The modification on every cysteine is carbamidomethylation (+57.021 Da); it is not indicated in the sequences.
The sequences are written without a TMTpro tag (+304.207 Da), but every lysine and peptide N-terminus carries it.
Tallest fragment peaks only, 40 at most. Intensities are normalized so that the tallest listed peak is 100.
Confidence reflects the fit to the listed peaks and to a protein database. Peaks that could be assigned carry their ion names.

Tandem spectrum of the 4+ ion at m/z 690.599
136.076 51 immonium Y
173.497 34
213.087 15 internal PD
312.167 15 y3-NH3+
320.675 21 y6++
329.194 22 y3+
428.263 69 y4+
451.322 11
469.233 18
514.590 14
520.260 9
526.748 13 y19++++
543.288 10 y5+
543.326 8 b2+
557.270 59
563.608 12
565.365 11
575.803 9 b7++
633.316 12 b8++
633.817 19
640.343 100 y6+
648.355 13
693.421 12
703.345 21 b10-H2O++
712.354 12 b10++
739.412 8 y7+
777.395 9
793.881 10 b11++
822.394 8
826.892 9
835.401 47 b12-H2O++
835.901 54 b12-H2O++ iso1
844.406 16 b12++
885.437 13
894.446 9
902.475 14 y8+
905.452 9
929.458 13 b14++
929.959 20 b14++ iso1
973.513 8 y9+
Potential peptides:
* THIQDNHDGTYTVAYVPDVPGR (99%)
PTMs: only the fixed ones
Elemental formula: C115[13C]7H184N32[15N]2O39
Monoisotopic mass: 2758.3635 Da
Matched intensity: 68%
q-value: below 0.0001
Organism: Mus musculus

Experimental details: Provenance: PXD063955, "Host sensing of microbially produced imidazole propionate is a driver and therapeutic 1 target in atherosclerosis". The sample was obtained from Mus musculus. Enzymatic digestion was performed using trypsin. For these measurements the instrument was Orbitrap Fusion and fragmentation was done by HCD.